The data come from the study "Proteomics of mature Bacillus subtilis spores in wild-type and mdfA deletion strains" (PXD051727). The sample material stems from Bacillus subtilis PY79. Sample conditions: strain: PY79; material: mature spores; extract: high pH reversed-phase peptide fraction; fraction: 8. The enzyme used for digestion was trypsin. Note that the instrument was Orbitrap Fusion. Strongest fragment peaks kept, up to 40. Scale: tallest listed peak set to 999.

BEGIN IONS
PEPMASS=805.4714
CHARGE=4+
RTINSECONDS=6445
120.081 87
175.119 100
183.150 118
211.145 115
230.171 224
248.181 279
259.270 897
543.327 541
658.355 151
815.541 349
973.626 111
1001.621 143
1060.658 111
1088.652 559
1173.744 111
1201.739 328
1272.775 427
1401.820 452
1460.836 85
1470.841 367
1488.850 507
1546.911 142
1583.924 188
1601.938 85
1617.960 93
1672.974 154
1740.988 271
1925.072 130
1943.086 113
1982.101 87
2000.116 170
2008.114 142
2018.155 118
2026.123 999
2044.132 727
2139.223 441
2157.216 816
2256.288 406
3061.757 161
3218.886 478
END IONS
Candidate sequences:
- (tmt)-K(tmt)VEWSLAESLAFASILK(tmt)DGTPIR - confident
Molecular formula: C140[13C]12H247N32[15N]3O40
Calculated monoisotopic mass: 3217.8683 Da
Explained intensity: 51%
Bond coverage: 12 of 22
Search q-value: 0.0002
Protein's organism: Bacillus subtilis
Precursor neutral mass: 3217.856 Da
Order not shown by the fragments: K1-E3, F12-K17, G19-I22
Ions assigned: 120.081 (imm F), 175.119 (y1), 183.150 (PI-CO internal), 211.145 (PI internal), 230.171 (tag ion), 543.327 (y5), 658.355 (y6), 815.541 (b3), 973.626 (a4), 1001.621 (b4), 1060.658 (a5), 1088.652 (b5), 1173.744 (a6), 1201.739 (b6), 1272.775 (b7), 1401.820 (b8), 1470.841 (b9-H2O), 1488.850 (b9), 1546.911 (y12), 1583.924 (b10-H2O), 1601.938 (b10), 1617.960 (y13), 1672.974 (b11), 2018.155 (y17), 3218.886 (p)